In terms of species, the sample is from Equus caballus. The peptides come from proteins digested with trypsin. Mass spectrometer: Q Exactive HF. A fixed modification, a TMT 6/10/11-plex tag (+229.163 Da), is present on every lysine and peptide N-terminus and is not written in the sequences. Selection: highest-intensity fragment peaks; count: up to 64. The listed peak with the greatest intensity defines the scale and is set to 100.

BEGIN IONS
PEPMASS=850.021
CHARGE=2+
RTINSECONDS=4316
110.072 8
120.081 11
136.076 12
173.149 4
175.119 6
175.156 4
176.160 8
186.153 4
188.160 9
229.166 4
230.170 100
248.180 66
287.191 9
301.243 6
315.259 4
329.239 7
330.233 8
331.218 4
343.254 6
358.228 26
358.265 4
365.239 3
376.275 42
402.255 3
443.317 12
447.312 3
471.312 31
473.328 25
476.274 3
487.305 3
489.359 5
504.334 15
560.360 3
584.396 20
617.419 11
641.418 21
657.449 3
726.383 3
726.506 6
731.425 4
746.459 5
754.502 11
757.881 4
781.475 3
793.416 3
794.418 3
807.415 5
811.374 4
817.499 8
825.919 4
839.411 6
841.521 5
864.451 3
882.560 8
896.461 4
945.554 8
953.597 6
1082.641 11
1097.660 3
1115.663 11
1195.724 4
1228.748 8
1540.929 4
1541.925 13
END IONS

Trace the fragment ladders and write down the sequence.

Neutral mass 1698.027 Da (precursor m/z 850.021, 2+).

y-ion ladder, read starting at the C-terminus, from H2O plus a proton (19.018):
y1 376.275: +357.257 = K(+229.16)
y2 504.334: +128.059 = Q
y3 617.419: +113.085 = L/I
y4 746.459: +129.040 = E
y5 817.499: +71.040 = A
y6 945.554: +128.055 = Q
y8 1115.663: +170.109 = tentatively A + V, or G + L/I, order unknown
y9 1228.748: +113.085 = L/I
Spacing between the final y ion and MH+: 470.29 = tentatively L/I + Q, after taking off the terminal +229.16, order unknown

Stepping through the b ions from the N-terminus, beginning from a proton (1.007):
b1 287.191: +286.184 = G with the terminal +229.16
b2 358.228: +71.037 = A
b3 471.312: +113.084 = L/I
b4 584.396: +113.084 = L/I
b5 641.418: +57.022 = G
b6 754.502: +113.084 = L/I
b7 882.560: +128.058 = Q
b8 953.597: +71.037 = A
b9 1082.641: +129.044 = E
b10 1195.724: +113.083 = L/I
Between the last b ion and the whole peptide (MH+ - H2O): 485.30 = tentatively K(+229.16) + Q, order unknown

GAILGIQAEIQK is the matched peptide, and its calculated mass is 1698.045 Da. The mass differences alone cannot distinguish L from I.

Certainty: 99%
Annotated peaks: 230.170 is intact tag | 287.191 is b1 | 330.233 is a2 | 358.228 is b2 | 358.265 is y1-H2O | 376.275 is y1 | 443.317 is a3 | 471.312 is b3 | 487.305 is y2-NH3 | 504.334 is y2 | 584.396 is b4 | 617.419 is y3 | 641.418 is b5 | 726.506 is a6 | 746.459 is y4 | 754.502 is b6 | 817.499 is y5 | 841.521 is p-NH3++ | 882.560 is b7 | 945.554 is y6 | 953.597 is b8 | 1082.641 is b9 | 1097.660 is y8-H2O | 1115.663 is y8 | 1195.724 is b10 | 1228.748 is y9